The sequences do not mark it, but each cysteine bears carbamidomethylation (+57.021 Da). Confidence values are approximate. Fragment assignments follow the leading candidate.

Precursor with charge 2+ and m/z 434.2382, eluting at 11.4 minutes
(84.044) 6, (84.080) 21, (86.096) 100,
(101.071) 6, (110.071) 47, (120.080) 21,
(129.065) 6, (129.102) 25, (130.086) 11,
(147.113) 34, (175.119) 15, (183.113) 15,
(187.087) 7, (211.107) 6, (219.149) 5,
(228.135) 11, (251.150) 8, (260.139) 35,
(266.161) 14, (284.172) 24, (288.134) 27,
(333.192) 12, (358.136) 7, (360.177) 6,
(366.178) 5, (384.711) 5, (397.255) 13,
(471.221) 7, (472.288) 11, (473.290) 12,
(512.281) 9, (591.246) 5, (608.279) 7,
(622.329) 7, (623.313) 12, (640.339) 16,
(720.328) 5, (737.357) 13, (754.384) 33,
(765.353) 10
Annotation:
* 147.11 = y1 +K
* 284.17 = y2 +H
* 397.26 = y3 +I
* 512.28 = y4 +D
* 640.34 = y5 +Q
* 754.38 = y6 +N
* 228.14 = b2 +LN
* 471.22 = b4 +QD
* 129.10 = y1-H2O
* 130.09 = y1-NH3
* 266.16 = y2-H2O
* 622.33 = y5-H2O
* 623.31 = y5-NH3
* 737.36 = y6-NH3
* 211.11 = b2-NH3
* 251.15 = internal IH
* 358.14 = internal NQD
* 366.18 = internal DIH
* 84.04 = Imm-Q-NH3
* 84.08 = Imm-K-NH3
* 86.10 = Imm-L/I
* 101.07 = Imm-Q
* 110.07 = Imm-H
Best candidate: LNQDIHK
Confidence: 99%
Explained intensity: 68% | Bonds covered: 6 of 6 | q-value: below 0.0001 | Source protein: Glutamate/leucine/phenylalanine/valine dehydrogenase family protein (TGME49_249390, S8EVN8) | Protein positions: 1110-1116 | Organism: Toxoplasma gondii | Measured neutral mass: 866.462 Da

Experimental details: Biological source: Toxoplasma gondii ME49. Experimental condition: strain: ME49; extract: in-gel tryptic digest. The enzyme used for digestion was trypsin. Spectra from Orbitrap Eclipse.